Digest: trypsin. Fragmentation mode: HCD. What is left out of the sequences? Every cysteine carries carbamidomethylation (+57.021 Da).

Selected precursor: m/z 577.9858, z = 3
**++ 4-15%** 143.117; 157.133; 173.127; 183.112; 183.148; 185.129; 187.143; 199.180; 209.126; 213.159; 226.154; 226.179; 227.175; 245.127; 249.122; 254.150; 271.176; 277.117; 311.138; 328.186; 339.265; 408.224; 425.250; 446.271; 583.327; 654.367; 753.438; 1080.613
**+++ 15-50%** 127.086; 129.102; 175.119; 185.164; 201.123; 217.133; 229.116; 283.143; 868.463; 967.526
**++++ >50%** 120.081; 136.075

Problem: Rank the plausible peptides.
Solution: YFEVILVDVAHSAIR
Confidence: 90%
Other possibilities: YFEVILVDVAHTAVR (5%)

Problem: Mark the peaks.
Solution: imm. F (120.081) | imm. Y (136.075) | int(AI-28) (157.133) | y(1) (175.119) | int(AI) (185.129) | int(VI-28) (185.164) | int(IL-28) (199.180) | int(EV-28) (201.123) | int(VI) (213.159) | int(IL) (227.175) | int(EV) (229.116) | int(FE-28) (249.122) | y(2)-17 (271.176) | int(FE) (277.117) | a(2) (283.143) | b(2) (311.138) | int(LVD) (328.186) | y(4) (446.271) | y(5) (583.327) | y(6) (654.367) | y(7) (753.438) | y(8) (868.463) | y(9) (967.526) | y(10) (1080.613)

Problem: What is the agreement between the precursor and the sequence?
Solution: The calculated m/z is 577.9858, so the error is 0.0 ppm.

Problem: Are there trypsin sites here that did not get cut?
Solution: No site was missed.

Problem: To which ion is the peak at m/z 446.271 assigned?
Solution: The peak at m/z 446.271 comes from y(4), that is, the last 4 residues (SAIR), charge 1+.

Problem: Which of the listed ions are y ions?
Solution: y1, y4, y5, y6, y7, y8, y9 and y10.